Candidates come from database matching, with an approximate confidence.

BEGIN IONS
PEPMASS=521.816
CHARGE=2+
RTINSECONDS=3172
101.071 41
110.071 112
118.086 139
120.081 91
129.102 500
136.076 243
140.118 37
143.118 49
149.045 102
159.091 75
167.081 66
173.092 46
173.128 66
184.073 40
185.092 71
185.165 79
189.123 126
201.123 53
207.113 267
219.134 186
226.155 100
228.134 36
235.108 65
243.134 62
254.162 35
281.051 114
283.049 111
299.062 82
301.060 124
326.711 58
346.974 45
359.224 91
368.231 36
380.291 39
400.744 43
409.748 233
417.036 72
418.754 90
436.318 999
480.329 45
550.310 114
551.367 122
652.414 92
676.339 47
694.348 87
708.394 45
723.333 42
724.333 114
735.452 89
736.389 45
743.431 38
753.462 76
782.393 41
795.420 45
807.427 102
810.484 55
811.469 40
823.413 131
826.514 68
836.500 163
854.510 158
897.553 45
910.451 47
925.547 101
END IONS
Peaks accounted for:
ion	m/z
y1 +V	118.086
y2 +A	189.123
b2 +RP	254.162
b4 +LL	480.329
b5 +A	551.367
b6 +T	652.414
b6++	326.711
b7 +T	753.462
b8 +T	854.510
b9 +A	925.547
b7-H2O	735.452
b7-H2O++	368.231
b8-H2O	836.500
b8-H2O++	418.754
a8	826.514
a9	897.553
First choice: RPLLATTTAV - firm, 99%
Mods: none | Matched intensity: 21% | Bond coverage: 7 of 9 | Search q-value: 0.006 | From protein: Histone-lysine N-methyltransferase SETD2 (SETD2, Q9BYW2) | Location: 154-163 | Organism: Homo sapiens | Measured neutral mass: 1041.617 Da

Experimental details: This one is from Homo sapiens. Sample details: clinical group: metastatic ovarian cancer; extract: HLA class I immunopeptidome. Measurement was carried out with no protease digestion. The spectra come from Orbitrap Eclipse, and fragmentation was by HCD.